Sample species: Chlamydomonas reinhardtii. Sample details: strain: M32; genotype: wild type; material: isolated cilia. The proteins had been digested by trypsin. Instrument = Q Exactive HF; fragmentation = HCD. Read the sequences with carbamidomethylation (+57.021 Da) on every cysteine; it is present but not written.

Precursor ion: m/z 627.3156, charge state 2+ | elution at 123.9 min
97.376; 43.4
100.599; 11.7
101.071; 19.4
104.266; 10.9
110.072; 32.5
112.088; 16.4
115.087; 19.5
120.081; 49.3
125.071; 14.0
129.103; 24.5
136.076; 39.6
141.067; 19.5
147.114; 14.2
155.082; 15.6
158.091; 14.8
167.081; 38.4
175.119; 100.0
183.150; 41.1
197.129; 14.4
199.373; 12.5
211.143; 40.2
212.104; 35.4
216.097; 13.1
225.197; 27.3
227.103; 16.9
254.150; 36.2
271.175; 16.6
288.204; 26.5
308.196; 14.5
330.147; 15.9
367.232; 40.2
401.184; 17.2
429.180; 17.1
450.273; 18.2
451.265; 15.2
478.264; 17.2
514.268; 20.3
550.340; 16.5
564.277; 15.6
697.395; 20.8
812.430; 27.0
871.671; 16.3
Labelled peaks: 112.09: Imm-R-NH3; 120.08: Imm-F; 136.08: Imm-Y; 158.09: y1-NH3; 175.12: y1; 212.10: b2; 271.18: y2-NH3; 288.20: y2; 451.27: y3; 550.34: y4; 697.40: y5; 812.43: y6
Best match: PNTEDFVYLR
P(correct): 0.99
PTMs: none | Chemical formula: C57H84N14O18 | Monoisotopic mass: 1252.6088 Da | Share of listed intensity explained: 36% | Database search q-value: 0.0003 | Species: Chlamydomonas reinhardtii | Precursor neutral mass: 1252.617 Da | Peptide ends: one end was not made by the enzyme